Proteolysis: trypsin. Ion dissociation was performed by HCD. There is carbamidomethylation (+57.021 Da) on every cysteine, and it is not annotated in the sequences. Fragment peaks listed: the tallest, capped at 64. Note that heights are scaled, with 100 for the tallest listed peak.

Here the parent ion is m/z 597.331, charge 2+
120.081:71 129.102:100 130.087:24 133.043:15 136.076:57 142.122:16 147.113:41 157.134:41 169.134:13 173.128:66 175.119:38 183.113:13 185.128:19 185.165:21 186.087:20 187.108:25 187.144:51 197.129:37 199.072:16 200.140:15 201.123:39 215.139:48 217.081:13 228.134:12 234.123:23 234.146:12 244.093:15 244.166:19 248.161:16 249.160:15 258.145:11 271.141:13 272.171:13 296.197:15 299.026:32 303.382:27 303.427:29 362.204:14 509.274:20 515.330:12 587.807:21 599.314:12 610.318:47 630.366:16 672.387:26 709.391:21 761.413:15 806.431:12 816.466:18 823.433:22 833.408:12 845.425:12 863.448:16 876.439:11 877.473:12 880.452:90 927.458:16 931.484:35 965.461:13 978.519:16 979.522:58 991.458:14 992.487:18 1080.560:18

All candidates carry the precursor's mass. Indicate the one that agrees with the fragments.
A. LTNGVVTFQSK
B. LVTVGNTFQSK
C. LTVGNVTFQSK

Option: C; peptide: LTVGNVTFQSK. b and y ion matches: 9 for A, 7 for B and 11 for C.

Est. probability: 0.99
Explained peaks: 120.081 is Imm-F, 129.102 is y1-H2O, 130.087 is y1-NH3, 147.113 is y1, 187.144 is a2, 197.129 is b2-H2O, 215.139 is b2, 234.146 is y2, 258.145 is internal-TVG, 271.141 is internal-VGN, 296.197 is b3-H2O, 362.204 is y3, 509.274 is y4, 610.318 is y5, 709.391 is y6, 823.433 is y7, 880.452 is y8, 979.522 is y9, 1080.560 is y10